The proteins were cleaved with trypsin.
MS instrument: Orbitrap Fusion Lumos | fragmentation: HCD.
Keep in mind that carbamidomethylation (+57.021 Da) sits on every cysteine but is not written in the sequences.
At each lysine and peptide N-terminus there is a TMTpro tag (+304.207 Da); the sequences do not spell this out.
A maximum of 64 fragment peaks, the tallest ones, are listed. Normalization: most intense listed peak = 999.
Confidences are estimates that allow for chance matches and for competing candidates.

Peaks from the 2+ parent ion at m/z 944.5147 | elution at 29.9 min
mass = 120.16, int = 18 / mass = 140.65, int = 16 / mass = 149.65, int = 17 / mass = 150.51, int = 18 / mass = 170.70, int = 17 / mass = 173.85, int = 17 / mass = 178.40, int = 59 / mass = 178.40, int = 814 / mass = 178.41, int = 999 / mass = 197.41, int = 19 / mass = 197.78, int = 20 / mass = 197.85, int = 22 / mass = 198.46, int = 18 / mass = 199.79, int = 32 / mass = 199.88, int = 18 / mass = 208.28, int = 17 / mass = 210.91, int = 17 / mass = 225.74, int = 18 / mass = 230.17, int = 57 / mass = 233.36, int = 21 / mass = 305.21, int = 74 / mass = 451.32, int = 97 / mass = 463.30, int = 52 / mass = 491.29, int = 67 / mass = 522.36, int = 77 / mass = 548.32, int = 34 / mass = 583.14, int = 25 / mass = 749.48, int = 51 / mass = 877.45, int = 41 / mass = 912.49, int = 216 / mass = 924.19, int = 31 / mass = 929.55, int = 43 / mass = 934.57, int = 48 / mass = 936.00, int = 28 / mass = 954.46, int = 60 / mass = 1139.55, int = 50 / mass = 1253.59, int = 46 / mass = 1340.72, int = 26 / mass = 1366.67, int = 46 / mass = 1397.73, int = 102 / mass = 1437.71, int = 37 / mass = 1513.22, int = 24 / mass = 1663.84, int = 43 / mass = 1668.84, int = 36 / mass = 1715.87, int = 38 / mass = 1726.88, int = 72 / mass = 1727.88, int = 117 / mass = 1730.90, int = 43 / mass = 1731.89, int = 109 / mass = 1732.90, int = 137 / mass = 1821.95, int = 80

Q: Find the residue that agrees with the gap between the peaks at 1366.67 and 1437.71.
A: The separation is 71.04, consistent with alanine (A) at residue mass 71.04.

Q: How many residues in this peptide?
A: 12 residues in total.

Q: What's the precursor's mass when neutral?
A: In daltons, 1887.015, from (m/z − 1.00728) × 2.

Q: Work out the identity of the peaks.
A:
451.32 y1 +K
522.36 y2 +A
749.48 y4 +NL
934.57 y6 +GQ
1340.72 y10
1397.73 y11 +G
491.29 b1 +W
548.32 b2 +G
954.46 b6
1139.55 b8 +GQ
1253.59 b9 +N
1366.67 b10 +L
1437.71 b11 +A
463.30 a1
936.00 prec-NH3²⁺
305.21 tag ion

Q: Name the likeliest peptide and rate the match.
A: WGGGYEGQNLAK
Match probability: 0.99